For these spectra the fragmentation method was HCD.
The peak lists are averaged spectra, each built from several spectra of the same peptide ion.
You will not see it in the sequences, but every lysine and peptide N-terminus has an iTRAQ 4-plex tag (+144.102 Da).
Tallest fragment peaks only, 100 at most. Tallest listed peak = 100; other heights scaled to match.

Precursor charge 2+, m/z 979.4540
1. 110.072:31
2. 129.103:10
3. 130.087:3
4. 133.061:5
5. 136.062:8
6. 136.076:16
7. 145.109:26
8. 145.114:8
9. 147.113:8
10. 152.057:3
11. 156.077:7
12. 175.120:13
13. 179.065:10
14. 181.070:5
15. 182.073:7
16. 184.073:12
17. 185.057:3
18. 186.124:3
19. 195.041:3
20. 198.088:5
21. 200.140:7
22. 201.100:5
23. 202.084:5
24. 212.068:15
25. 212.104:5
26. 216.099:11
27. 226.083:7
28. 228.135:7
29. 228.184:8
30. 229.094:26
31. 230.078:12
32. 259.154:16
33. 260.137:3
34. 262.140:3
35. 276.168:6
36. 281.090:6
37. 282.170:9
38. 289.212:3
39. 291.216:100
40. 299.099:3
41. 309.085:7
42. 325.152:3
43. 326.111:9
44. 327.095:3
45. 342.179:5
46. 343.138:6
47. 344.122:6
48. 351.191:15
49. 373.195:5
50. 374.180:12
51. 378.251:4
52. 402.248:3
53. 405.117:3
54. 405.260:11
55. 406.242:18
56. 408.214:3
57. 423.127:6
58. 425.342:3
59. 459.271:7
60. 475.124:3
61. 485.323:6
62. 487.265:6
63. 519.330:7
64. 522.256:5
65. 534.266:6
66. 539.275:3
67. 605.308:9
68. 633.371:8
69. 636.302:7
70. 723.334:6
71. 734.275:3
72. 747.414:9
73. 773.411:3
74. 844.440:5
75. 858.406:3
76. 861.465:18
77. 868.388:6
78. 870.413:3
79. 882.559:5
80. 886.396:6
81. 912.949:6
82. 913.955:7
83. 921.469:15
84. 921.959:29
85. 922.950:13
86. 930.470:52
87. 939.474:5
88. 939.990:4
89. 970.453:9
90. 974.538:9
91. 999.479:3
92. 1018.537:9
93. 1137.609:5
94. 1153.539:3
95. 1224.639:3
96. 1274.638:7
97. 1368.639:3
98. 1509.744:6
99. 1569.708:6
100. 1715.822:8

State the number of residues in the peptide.
14 residues in total.

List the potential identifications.
HS[Phospho]GNNSYINNNLDK 99%

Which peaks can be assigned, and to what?
291.216 (y1) | 406.242 (y2) | 519.330 (y3) | 633.371 (y4) | 747.414 (y5) | 861.465 (y6) | 974.538 (y7) | 1137.609 (y8) | 1224.639 (y9) | 1509.744 (y12) | 282.170 (b1) | 734.275 (b5) | 844.440 (y6-NH3) | 351.191 (b2-H3PO4) | 408.214 (b3-H3PO4) | 522.256 (b4-H3PO4) | 636.302 (b5-H3PO4) | 723.334 (b6-H3PO4) | 886.396 (b7-H3PO4) | 999.479 (b8-H3PO4) | 1569.708 (b13-H3PO4) | 930.470 (parent-H3PO4++) | 970.453 (parent-H2O++) | 342.179 (internal-INN) | 343.138 (internal-NNN) | 110.072 (immonium H) | 136.076 (immonium Y) | 145.109 (intact tag)

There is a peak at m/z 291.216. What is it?
What appears at m/z 291.216 is y1, namely the last residue (K), charge 1+.